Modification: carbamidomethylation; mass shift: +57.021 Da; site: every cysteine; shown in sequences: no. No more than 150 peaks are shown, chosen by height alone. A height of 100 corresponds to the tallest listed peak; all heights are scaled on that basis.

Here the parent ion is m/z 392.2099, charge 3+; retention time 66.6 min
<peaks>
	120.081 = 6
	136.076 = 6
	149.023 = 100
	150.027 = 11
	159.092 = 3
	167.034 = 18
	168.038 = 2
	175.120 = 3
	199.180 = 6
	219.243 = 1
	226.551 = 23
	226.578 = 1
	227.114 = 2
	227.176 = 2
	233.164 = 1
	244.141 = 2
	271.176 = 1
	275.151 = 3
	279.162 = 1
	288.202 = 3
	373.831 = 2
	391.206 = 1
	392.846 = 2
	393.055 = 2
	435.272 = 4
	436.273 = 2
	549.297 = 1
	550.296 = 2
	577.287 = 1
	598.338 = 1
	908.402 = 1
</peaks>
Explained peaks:
y1 +R	175.120
y2 +L	288.202
y3 +F	435.272
y4 +Y	598.338
b2 +SR	244.141
b4 +FW	577.287
y2-NH3	271.176
b2-NH3	227.114
a4	549.297
immonium F	120.081
immonium Y	136.076
immonium W	159.092
y3 M+1	436.273
Best candidate: SRFWYFLR
Posterior probability: 99%
PTMs: none
Formula: C59H79N15O11
Precursor mass error: -0.4 ppm
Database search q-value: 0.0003
Stretches of unproven order: S1-R2, F3-W4

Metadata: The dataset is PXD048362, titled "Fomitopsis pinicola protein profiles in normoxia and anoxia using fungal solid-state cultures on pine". organism=Fomitopsis pinicola. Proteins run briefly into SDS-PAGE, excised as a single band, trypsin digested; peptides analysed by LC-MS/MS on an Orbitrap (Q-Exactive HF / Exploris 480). Proteolysis was carried out with trypsin. MS/MS acquired on Orbitrap Exploris 480.